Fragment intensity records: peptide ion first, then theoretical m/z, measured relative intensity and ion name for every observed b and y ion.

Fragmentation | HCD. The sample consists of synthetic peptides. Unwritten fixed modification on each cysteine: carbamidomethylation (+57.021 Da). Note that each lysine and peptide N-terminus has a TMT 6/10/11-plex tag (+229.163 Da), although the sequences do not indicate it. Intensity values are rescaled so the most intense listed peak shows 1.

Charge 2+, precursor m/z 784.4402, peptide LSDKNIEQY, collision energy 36
• 182.081;0.04 <y1>
• 310.140;0.03 <y2>
• 343.254;0.27 <b1>
• 430.286;0.10 <b2>
• 451.789;0.11 <b4(2+)>
• 508.811;0.76 <b5(2+)>
• 545.313;0.68 <b3>
• 565.353;0.40 <b6(2+)>
• 629.874;1.00 <b7(2+)>
• 693.903;0.45 <b8(2+)>
• 902.571;0.02 <b4>
• 1016.614;0.11 <b5>
• 1023.567;0.20 <y6>
• 1129.698;0.04 <b6>
• 1138.594;0.03 <y7>
• 1225.626;0.15 <y8>
• 1258.741;0.06 <b7>

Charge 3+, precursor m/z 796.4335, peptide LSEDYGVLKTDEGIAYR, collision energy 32
• 175.119;0.36 <y1>
• 343.254;0.45 <b1>
• 579.325;0.27 <y5>
• 674.356;0.55 <b4>
• 697.896;0.18 <y10(2+)>
• 708.367;0.73 <y6>
• 732.429;0.27 <b9(2+)>
• 747.430;0.09 <y11(2+)>
• 775.941;0.18 <y12(2+)>
• 840.466;1.00 <b11(2+)>
• 857.472;0.73 <y13(2+)>
• 894.441;0.09 <b6>
• 904.988;0.27 <b12(2+)>
• 933.498;0.27 <b13(2+)>
• 990.041;0.18 <b14(2+)>
• 993.509;0.18 <b7>
• 1023.023;0.27 <y16(2+)>
• 1025.559;0.18 <b15(2+)>
• 1106.593;0.09 <b8>
• 1107.091;0.18 <b16(2+)>

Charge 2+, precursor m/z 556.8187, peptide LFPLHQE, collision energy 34
• 148.060;0.08 <y1>
• 276.119;0.17 <y2>
• 343.254;0.13 <b1>
• 413.178;0.19 <y3>
• 419.263;0.39 <b5(2+)>
• 483.292;0.35 <b6(2+)>
• 490.323;0.35 <b2>
• 587.375;0.09 <b3>
• 623.315;0.05 <y5>
• 700.460;1.00 <b4>
• 770.383;0.02 <y6>
• 837.518;0.27 <b5>

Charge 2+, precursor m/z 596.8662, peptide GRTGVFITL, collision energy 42
• 132.102;0.21 <y1>
• 233.150;0.47 <y2>
• 287.192;0.09 <b1>
• 301.185;0.18 <b4(2+)>
• 350.719;0.31 <b5(2+)>
• 424.253;1.00 <b6(2+)>
• 443.293;0.06 <b2>
• 480.795;0.26 <b7(2+)>
• 531.319;0.13 <b8(2+)>
• 601.362;0.07 <b4>
• 700.430;0.29 <b5>
• 847.499;0.51 <b6>
• 960.583;0.05 <b7>

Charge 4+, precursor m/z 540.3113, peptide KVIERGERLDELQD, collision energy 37
• 134.045;0.28 <y1>
• 262.103;0.08 <y2>
• 294.218;0.07 <b1(2+)>
• 343.752;0.07 <b2(2+)>
• 362.246;0.11 <b5(3+)>
• 400.294;0.09 <b3(2+)>
• 424.268;0.05 <b7(3+)>
• 464.815;0.10 <b4(2+)>
• 476.301;0.10 <b8(3+)>
• 513.996;0.04 <b9(3+)>
• 552.338;1.00 <b10(3+)>
• 595.353;0.83 <b11(3+)>
• 615.807;0.04 <y10(2+)>
• 633.047;0.31 <b12(3+)>
• 635.898;0.04 <b7(2+)>
• 675.733;0.08 <b13(3+)>
• 1074.506;0.02 <y9>